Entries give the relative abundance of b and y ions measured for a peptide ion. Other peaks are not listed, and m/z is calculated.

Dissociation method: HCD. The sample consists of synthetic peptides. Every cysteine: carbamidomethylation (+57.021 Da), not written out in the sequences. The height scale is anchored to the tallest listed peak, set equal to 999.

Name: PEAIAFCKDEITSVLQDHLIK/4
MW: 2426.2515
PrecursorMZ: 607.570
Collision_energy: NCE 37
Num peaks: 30
147.113 346 y1
187.144 37 y3(2+)
227.103 737 b2
260.197 175 y2
298.140 999 b3
313.187 30 y5(2+)
373.281 138 y3
377.216 26 y6(2+)
411.224 345 b4
433.758 127 y7(2+)
482.261 333 b5
510.340 362 y4
516.745 102 b9(2+)
577.332 25 y10(2+)
581.266 359 b10(2+)
625.367 297 y5
629.329 185 b6
637.808 36 b11(2+)
688.332 37 b12(2+)
753.425 439 y6
781.382 36 b14(2+)
789.360 69 b7
866.509 584 y7
917.455 35 b8
965.578 113 y8
1052.610 158 y9
1153.658 134 y10
1161.525 100 b10
1266.742 37 y11
1274.609 29 b11

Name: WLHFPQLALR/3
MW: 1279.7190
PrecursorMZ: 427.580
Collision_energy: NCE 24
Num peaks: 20
175.119 115 y1
180.124 32 y3(2+)
236.666 43 y4(2+)
288.203 240 y2
341.179 106 b5(2+)
349.221 299 y6(2+)
359.240 999 y3
405.208 154 b6(2+)
422.756 43 y7(2+)
437.230 152 b3
461.750 28 b7(2+)
472.324 940 y4
491.285 112 y8(2+)
547.827 261 y9(2+)
600.383 127 y5
681.351 115 b5
697.436 234 y6
809.409 196 b6
844.504 144 y7
922.493 8 b7

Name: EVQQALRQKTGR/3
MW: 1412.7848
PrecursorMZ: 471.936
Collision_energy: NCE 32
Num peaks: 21
167.098 2 y3(2+)
175.119 32 y1
229.118 49 b2
231.145 3 y4(2+)
232.140 18 y2
295.174 3 y5(2+)
333.188 92 y3
357.177 10 b3
373.225 150 y6(2+)
429.767 236 y7(2+)
461.283 34 y4
465.286 583 y8(2+)
485.235 3 b4
529.315 765 y9(2+)
556.273 3 b5
589.342 38 y5
593.344 999 y10(2+)
620.344 1 b11(2+)
642.878 59 y11(2+)
825.458 2 b7
953.516 1 b8

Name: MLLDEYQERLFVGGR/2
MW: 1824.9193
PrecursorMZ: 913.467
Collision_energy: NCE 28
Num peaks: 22
175.119 93 y1
232.140 24 y2
245.132 132 b2
289.162 105 y3
358.216 20 b3
388.230 47 y4
402.746 36 y7(2+)
531.296 19 y9(2+)
535.299 60 y5
612.828 199 y10(2+)
646.321 15 b10(2+)
648.383 72 y6
677.349 999 y11(2+)
734.863 56 y12(2+)
765.349 18 b6
791.405 25 y13(2+)
804.484 86 y7
1022.450 30 b8
1291.635 23 b10
1438.703 27 b11
1537.772 54 b12
1651.815 36 b14

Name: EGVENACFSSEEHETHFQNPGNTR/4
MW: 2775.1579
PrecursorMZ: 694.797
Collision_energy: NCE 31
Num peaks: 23
175.119 45 y1
187.071 277 b2
544.284 268 y5
594.931 47 y15(3+)
623.942 156 y16(3+)
658.327 225 y6
672.965 245 y17(3+)
719.335 237 y12(2+)
726.308 497 y18(3+)
749.987 234 y19(3+)
783.856 156 y13(2+)
786.385 207 y7
788.002 166 y20(3+)
831.016 65 y21(3+)
848.377 138 y14(2+)
891.893 326 y15(2+)
933.454 157 y8
935.409 999 y16(2+)
1008.943 616 y17(2+)
1070.513 71 y9
1088.959 355 y18(2+)
1124.477 122 y19(2+)
1171.560 128 y10

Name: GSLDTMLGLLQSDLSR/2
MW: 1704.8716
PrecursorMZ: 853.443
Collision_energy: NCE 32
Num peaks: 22
145.061 24 b2
175.119 129 y1
258.145 32 b3
262.151 59 y2
373.172 83 b4
375.235 209 y3
474.219 68 b5
490.262 82 y4
551.317 27 y10(2+)
577.294 186 y5
605.260 54 b6
705.353 258 y6
718.344 16 b7
775.365 24 b8
818.437 391 y7
888.450 20 b9
931.521 176 y8
988.542 999 y9
1101.626 482 y10
1232.667 201 y11
1333.714 113 y12
1448.741 62 y13

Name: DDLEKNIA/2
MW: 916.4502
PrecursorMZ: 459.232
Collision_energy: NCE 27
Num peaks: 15
203.139 101 y2
231.061 488 b2
317.182 22 y3
344.145 125 b3
344.205 168 y6(2+)
358.167 58 b6(2+)
414.709 29 b7(2+)
445.277 249 y4
473.188 192 b4
574.320 467 y5
601.283 250 b5
687.404 349 y6
715.326 999 b6
802.430 10 y7
828.410 243 b7

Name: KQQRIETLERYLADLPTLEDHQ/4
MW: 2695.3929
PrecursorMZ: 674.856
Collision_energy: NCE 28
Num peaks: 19
147.076 959 y1
284.135 116 y2
399.162 97 y3
420.198 782 y7(2+)
528.205 119 y4
582.316 548 b14(3+)
620.011 290 b15(3+)
641.289 218 y5
686.044 94 b17(3+)
742.337 246 y6
771.401 218 y19(3+)
779.939 75 b12(2+)
815.457 48 b13(2+)
839.389 409 y7
850.782 84 b21(3+)
856.773 237 y21(3+)
872.971 999 b14(2+)
929.513 982 b15(2+)
1028.563 66 b17(2+)

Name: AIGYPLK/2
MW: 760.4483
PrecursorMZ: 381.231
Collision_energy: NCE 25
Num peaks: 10
147.113 39 y1
185.128 155 b2
242.150 15 b3
260.197 11 y2
345.713 59 y6(2+)
357.250 350 y3
502.266 1 b5
520.313 28 y4
577.334 999 y5
690.419 51 y6

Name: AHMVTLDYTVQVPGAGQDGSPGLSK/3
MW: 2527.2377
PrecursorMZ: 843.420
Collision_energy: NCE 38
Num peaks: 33
147.113 94 y1
209.103 562 b2
234.145 315 y2
251.155 9 y5(2+)
340.144 770 b3
347.229 72 y3
384.689 38 b7(2+)
404.250 82 y4
439.212 399 b4
466.221 26 b8(2+)
501.303 999 y5
516.745 82 b9(2+)
537.265 15 y12(2+)
540.260 241 b5
585.791 358 y13(2+)
588.335 104 y6
635.325 208 y14(2+)
645.357 295 y7
760.384 171 y8
768.371 619 b7
888.442 29 y9
931.434 262 b8
938.458 17 y19(2+)
945.464 140 y10
1014.478 354 b20(2+)
1016.501 113 y11
1032.482 177 b9
1073.522 130 y12
1131.550 55 b10
1170.575 551 y13
1259.609 58 b11
1269.643 34 y14
1358.677 17 b12

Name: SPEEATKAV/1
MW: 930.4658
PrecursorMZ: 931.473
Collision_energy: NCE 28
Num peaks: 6
317.218 173 y3
418.266 179 y4
514.214 531 b5
615.262 343 b6
743.357 455 b7
814.394 999 b8

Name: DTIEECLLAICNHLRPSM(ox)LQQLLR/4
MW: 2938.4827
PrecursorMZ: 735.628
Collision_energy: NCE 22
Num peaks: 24
175.119 6 y1
217.082 309 b2
330.166 153 b3
459.209 167 b4
529.346 6 y4
588.251 68 b5
594.647 58 y14(3+)
629.358 7 y10(2+)
632.342 70 y15(3+)
656.021 180 y16(3+)
685.900 11 y11(2+)
693.715 174 y17(3+)
748.282 23 b6
784.754 410 y19(3+)
827.768 624 y20(3+)
861.366 21 b7
870.782 999 y21(3+)
891.467 33 y14(2+)
908.477 357 y22(3+)
948.009 24 y15(2+)
974.450 21 b8
983.527 35 y16(2+)
1040.069 23 y17(2+)
1096.611 12 y18(2+)

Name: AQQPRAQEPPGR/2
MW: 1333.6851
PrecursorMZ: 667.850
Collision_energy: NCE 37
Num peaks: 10
175.119 192 y1
200.103 180 b2
328.162 65 b3
426.246 999 y4
504.273 139 y9(2+)
754.384 108 y7
780.411 74 b7
909.454 635 b8
1006.506 88 b9
1160.581 112 b11

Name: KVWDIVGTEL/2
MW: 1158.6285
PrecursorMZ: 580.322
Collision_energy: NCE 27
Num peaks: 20
132.102 525 y1
228.171 69 b2
261.145 266 y2
362.192 86 y3
371.218 91 b6(2+)
399.729 44 b7(2+)
414.250 153 b3
419.214 190 y4
450.253 92 b8(2+)
514.774 35 b9(2+)
518.282 248 y5
529.277 137 b4
631.366 34 y6
642.361 573 b5
741.429 999 b6
746.393 27 y7
798.451 336 b7
899.499 686 b8
932.472 46 y8
1028.541 980 b9